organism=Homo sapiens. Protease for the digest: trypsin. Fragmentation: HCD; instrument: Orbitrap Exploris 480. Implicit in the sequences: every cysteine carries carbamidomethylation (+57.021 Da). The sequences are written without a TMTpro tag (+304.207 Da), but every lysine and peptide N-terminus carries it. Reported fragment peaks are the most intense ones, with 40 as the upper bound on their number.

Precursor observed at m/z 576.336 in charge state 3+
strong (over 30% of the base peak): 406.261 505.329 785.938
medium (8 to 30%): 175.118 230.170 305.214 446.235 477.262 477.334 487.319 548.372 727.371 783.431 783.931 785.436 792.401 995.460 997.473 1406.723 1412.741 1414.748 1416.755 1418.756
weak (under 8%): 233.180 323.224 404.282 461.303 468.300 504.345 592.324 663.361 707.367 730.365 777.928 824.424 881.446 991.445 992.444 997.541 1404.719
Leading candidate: SAEAELQSKR
Posterior probability: 0.90
Mods: only the fixed ones | Formula: C61[13C]14H129N17[15N]4O24 | Calculated mass: 1725.9870 Da | Intensity explained: 12% | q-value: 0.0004 | Species: Homo sapiens | Precursor neutral mass: 1725.986 Da | Residues whose order the peaks leave open: S1-E3, L6-K9
Fragment ions: 175.118 [y1]; 305.214 [cleaved tag]; 468.300 [y5++]; 592.324 [b3]; 663.361 [b4]; 792.401 [b5]